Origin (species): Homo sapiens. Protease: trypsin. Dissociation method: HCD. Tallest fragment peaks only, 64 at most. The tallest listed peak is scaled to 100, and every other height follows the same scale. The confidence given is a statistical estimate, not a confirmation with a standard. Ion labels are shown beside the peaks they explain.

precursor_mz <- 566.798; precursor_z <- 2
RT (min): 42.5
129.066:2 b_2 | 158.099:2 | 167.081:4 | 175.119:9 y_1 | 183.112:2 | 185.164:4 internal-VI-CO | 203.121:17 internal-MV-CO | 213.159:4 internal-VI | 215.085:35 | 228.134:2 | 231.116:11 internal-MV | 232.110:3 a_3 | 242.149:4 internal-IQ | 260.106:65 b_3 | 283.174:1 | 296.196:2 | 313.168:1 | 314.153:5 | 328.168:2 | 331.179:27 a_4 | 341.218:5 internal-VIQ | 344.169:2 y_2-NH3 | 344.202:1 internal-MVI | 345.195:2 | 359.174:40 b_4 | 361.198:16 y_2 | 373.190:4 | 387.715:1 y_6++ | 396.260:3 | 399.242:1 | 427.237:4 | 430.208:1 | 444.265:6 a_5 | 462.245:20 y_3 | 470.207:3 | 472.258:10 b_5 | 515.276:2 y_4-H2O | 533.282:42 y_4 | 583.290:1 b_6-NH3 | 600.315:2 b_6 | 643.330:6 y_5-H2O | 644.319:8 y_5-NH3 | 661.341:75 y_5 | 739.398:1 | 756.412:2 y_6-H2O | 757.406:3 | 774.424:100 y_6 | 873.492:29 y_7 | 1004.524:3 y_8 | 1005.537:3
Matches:
1) GAMVIQATWR: very high, 99%
Chemical formula: C50H81N15O13S
Monoisotopic mass: 1131.5859 Da
Taxon: Homo sapiens
Stretches of unproven order: G1-A2